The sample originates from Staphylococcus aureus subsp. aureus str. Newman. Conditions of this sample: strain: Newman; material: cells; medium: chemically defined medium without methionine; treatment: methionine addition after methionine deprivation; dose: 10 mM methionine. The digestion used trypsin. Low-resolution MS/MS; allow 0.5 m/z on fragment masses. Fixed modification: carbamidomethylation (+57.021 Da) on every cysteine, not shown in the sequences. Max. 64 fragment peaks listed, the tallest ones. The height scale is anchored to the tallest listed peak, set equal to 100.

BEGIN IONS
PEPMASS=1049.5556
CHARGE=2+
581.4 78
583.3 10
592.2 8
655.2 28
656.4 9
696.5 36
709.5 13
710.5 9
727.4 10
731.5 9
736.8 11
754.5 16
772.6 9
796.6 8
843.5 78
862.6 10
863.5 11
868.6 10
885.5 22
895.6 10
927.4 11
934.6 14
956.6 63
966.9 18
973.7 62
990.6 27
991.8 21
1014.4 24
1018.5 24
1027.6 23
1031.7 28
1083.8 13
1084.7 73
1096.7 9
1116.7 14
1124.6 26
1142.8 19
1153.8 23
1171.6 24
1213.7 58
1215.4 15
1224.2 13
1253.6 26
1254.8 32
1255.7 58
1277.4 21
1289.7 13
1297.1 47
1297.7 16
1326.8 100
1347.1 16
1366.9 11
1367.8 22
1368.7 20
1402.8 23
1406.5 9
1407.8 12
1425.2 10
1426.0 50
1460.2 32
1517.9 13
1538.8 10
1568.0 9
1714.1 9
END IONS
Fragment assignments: 581.4 y5; 696.5 y6; 754.5 b7-H2O; 772.6 b7; 843.5 y7; 868.6 b8-NH3; 885.5 b8; 956.6 y8; 1014.4 b9; 1027.6 y9; 1084.7 y10; 1124.6 b11-H2O; 1142.8 b11; 1213.7 y11; 1255.7 b12; 1326.8 y12; 1402.8 b13; 1407.8 y13-H2O; 1426.0 y13; 1517.9 b14; 1538.8 y14; 1714.1 b16
Possible identities:
  EQTSNIVIEGAIFDPVSIR(+10.01), probability 99%
Precursor mass error: -0.7 ppm
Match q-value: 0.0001
Precursor neutral mass: 2097.097 Da